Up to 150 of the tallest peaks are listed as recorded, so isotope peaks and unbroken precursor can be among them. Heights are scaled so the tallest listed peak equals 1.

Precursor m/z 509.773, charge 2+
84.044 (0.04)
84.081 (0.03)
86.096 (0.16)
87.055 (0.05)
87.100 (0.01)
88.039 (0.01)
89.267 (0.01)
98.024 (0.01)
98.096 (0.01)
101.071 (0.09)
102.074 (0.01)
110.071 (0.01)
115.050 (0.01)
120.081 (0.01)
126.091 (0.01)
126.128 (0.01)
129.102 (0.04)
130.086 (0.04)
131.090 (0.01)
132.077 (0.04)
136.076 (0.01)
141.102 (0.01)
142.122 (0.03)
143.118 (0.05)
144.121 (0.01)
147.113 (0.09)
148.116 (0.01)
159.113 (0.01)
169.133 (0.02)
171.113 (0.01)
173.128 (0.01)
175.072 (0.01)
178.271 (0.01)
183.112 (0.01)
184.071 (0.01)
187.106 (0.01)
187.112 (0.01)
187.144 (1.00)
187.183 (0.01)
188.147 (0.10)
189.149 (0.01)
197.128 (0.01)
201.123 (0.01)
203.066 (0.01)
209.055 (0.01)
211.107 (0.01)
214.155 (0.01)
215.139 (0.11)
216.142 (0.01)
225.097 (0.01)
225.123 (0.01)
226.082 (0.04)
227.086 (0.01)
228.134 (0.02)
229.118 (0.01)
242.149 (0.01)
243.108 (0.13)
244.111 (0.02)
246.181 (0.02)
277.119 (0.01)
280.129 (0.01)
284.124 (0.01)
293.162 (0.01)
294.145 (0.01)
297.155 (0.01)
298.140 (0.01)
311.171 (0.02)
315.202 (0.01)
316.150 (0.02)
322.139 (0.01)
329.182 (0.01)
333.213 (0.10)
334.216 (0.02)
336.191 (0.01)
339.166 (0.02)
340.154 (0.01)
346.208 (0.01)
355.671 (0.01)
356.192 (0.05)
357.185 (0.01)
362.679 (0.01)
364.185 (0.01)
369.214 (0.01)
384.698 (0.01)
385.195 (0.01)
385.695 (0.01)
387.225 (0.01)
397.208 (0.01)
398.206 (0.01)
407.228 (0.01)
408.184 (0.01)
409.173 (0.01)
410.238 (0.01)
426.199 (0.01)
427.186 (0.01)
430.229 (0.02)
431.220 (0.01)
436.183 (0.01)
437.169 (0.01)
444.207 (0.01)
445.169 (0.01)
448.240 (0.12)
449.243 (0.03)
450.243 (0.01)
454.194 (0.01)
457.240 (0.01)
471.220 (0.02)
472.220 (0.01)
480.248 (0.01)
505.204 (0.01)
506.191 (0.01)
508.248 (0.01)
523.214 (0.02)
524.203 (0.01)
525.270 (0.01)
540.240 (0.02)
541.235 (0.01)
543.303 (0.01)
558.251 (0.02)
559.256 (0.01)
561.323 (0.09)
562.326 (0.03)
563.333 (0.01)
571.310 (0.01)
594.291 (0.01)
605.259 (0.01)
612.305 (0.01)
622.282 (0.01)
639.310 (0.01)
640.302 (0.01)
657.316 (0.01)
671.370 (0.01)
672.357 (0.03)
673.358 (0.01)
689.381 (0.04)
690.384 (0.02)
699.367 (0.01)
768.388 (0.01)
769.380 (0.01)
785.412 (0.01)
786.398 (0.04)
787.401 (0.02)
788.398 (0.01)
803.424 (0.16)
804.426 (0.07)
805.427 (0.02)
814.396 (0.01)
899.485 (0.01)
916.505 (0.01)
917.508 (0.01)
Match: KVIDDTNIT (prob. 75%)
Annotated peaks: 84.081 -> imm(K-NH3); 86.096 -> imm(L/I); 87.055 -> imm(N); 87.100 -> imm(L/I) iso1; 88.039 -> imm(D); 215.139 -> y2-H2O; 216.142 -> y2-H2O iso1; 329.182 -> y3-H2O; 384.698 -> b7-H2O^2; 385.195 -> b7-NH3^2; 385.695 -> b7-NH3^2 iso1; 430.229 -> y4-H2O; 431.220 -> y4-NH3; 448.240 -> y4; 449.243 -> y4 iso1; 450.243 -> y4 iso2; 571.310 -> b5; 672.357 -> b6; 673.358 -> b6 iso1; 768.388 -> b7-H2O; 769.380 -> b7-NH3; 786.398 -> b7; 787.401 -> b7 iso1; 788.398 -> b7 iso2; 899.485 -> b8

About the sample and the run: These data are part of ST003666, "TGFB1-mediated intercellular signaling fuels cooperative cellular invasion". The sample was obtained from Homo sapiens. The study asks how leader and follower cell subpopulations, isolated from a collectively invading cancer cell population by image-guided selection (SaGA), communicate during cooperative invasion. Conditioned media from the two subpopulations were compared by label-free proteomics to define differences in their secreted proteins. Recorded for this sample: material: conditioned medium; strain: follower subpopulation. The digesting enzyme was trypsin. Data were collected with HCD fragmentation on Thermo Orbitrap Fusion Lumos Tribrid.